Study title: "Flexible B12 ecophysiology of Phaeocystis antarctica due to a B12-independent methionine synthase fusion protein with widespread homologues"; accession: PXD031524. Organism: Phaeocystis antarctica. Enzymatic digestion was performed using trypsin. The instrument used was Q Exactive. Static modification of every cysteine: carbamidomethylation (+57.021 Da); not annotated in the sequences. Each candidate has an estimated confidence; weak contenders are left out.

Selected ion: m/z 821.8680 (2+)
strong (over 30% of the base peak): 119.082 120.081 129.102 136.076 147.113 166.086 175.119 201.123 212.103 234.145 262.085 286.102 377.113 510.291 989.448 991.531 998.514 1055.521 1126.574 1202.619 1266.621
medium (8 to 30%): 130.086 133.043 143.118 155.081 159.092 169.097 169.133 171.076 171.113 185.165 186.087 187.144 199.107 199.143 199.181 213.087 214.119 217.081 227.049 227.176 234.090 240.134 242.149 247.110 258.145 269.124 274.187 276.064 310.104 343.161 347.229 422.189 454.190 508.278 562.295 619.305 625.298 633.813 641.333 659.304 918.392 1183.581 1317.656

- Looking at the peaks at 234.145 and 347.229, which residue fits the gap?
  The distance between the peaks is 113.084, which fits the residue mass of leucine or isoleucine (L/I), 113.084.

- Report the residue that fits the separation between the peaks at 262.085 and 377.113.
  Subtraction gives 115.028, which matches the residue mass of aspartate (D) (115.027).

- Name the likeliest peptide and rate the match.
  TCDPNGPLM(ox)MYISK (prob. 95%)

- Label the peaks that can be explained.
  234.15 = y2, 136.08 = immonium Y, 129.10 = y1-H2O, 377.11 = b3, 1202.62 = y11-CH4SO, 262.09 = b2, 1266.62 = y11, 147.11 = y1, 1055.52 = y9, 510.29 = y4, 991.53 = y9-CH4SO, 633.81 = y11^2, 234.09 = a2, 641.33 = y5, 130.09 = y1-NH3, 1317.66 = y12-CH4SO, 347.23 = y3, 625.30 = y11-NH3^2, 133.04 = immonium C(cam), 269.12 = internal PNG